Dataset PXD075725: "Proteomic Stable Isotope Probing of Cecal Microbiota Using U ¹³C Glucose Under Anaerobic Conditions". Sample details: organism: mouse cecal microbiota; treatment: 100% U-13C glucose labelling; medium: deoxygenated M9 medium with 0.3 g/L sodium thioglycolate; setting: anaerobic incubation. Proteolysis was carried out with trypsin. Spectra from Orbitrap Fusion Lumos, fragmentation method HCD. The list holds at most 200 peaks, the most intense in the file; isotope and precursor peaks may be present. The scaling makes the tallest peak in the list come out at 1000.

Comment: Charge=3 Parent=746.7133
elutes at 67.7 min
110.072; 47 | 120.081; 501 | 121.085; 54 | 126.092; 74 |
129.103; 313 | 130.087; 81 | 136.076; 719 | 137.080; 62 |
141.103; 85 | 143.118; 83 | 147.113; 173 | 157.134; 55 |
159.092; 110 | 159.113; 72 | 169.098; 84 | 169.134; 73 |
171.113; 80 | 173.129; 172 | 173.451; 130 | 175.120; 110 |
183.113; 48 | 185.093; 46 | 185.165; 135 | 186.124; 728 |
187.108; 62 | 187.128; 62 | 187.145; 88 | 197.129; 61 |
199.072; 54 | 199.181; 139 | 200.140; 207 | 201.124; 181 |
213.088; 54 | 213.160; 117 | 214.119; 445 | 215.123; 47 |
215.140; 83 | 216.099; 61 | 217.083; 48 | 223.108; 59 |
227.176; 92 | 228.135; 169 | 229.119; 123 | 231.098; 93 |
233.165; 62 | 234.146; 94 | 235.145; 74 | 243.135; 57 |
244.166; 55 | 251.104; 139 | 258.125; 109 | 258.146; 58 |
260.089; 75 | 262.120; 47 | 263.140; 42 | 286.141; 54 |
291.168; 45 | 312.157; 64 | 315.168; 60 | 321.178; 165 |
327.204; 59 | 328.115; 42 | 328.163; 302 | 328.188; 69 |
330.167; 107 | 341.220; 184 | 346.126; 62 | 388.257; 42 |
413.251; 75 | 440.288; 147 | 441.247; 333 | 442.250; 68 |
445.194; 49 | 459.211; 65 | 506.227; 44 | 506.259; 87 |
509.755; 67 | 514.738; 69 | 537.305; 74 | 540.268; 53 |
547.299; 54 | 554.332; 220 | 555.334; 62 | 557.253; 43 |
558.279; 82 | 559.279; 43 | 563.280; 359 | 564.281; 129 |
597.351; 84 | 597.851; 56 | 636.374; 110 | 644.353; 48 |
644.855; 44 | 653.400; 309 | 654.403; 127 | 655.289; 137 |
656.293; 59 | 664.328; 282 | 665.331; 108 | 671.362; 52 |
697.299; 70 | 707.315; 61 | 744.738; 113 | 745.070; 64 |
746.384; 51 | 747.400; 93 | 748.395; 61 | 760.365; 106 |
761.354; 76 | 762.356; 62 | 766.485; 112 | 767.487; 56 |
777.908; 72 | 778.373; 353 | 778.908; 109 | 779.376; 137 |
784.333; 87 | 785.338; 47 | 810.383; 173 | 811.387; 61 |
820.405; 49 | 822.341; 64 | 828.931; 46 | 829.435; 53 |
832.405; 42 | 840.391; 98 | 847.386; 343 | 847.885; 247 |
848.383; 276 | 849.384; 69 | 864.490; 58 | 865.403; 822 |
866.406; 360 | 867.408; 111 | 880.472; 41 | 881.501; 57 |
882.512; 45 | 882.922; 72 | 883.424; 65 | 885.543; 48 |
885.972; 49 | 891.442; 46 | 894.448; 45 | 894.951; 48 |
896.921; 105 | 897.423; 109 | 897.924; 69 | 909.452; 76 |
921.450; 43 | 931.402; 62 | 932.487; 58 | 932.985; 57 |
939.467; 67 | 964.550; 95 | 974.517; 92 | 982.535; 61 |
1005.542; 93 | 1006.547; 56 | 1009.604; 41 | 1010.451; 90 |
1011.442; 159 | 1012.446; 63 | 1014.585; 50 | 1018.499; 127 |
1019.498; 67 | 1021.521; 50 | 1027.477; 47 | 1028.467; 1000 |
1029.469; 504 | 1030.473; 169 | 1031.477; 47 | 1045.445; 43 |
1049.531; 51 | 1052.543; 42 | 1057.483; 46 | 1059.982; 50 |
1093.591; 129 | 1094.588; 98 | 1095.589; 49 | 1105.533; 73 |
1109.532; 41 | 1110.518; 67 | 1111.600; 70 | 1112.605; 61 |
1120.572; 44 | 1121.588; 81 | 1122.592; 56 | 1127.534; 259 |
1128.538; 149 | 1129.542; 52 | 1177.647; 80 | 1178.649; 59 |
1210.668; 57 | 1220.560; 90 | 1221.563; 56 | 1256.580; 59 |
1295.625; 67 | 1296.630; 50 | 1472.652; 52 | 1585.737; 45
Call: NVNILVLDTEVYSNTGGQSSK [99%]
Mods: none
Elemental formula: C95H156N26O36
Mass error: +0.2 ppm
Cleavages seen: 17 of 20
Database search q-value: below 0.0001
Measured neutral mass: 2237.118 Da
Annotation: [(129.103, "y1-H2O"), (130.087, "y1-NH3"), (136.076, "imm(Y)"), (137.080, "imm(Y) 13C"), (147.113, "y1"), (185.165, "int(LV-CO)"), (186.124, "a2"), (187.128, "a2 13C"), (199.072, "int(DT-H2O)"), (199.181, "int(IL-CO)"), (200.140, "int(NI-CO)"), (201.124, "int(LD-CO)"), (213.088, "int(TE-H2O)"), (213.160, "int(LV)"), (214.119, "b2"), (215.123, "b2 13C"), (216.099, "int(NT)"), (217.083, "int(DT)"), (223.108, "int(YS-CO)"), (227.176, "int(IL)"), (228.135, "int(NI)"), (229.119, "int(LD)"), (231.098, "int(TE)"), (234.146, "y2"), (235.145, "int(VY-CO)"), (251.104, "int(YS)"), (263.140, "int(VY)"), (312.157, "int(LDT-H2O)"), (321.178, "y3"), (327.204, "int(VNI)"), (328.115, "int(DTE-H2O)"), (328.163, "b3"), (328.188, "int(VLD)"), (330.167, "int(LDT)"), (341.220, "int(NIL)"), (346.126, "int(DTE)"), (413.251, "a4"), (440.288, "int(VNIL)"), (441.247, "b4"), (442.250, "b4 13C"), (445.194, "int(DTEV)"), (459.211, "int(LDTE)"), (506.227, "y10-NH3++"), (506.259, "y5"), (514.738, "y10++"), (537.305, "b5-NH3"), (554.332, "b5"), (555.334, "b5 13C"), (563.280, "y6"), (564.281, "y6 13C"), (636.374, "b6-NH3"), (653.400, "b6"), (654.403, "b6 13C"), (664.328, "y7"), (665.331, "y7 13C"), (760.365, "y8-H2O"), (766.485, "b7"), (767.487, "b7 13C"), (778.373, "y8"), (779.376, "y8 13C"), (847.386, "y9-H2O"), (848.383, "y9-H2O 13C"), (849.384, "y9-H2O 13C2"), (864.490, "b8-NH3"), (865.403, "y9"), (866.406, "y9 13C"), (867.408, "y9 13C2"), (964.550, "b9-H2O"), (1010.451, "y10-H2O"), (1011.442, "y10-NH3"), (1012.446, "y10-NH3 13C"), (1028.467, "y10"), (1029.469, "y10 13C"), (1030.473, "y10 13C2"), (1031.477, "y10 13C3"), (1093.591, "b10-H2O"), (1094.588, "b10-H2O 13C"), (1095.589, "b10-H2O 13C2"), (1109.532, "y11-H2O"), (1110.518, "y11-NH3"), (1111.600, "b10"), (1112.605, "b10 13C"), (1127.534, "y11"), (1128.538, "y11 13C"), (1129.542, "y11 13C2"), (1210.668, "b11"), (1256.580, "y12"), (1472.652, "y14"), (1585.737, "y15")]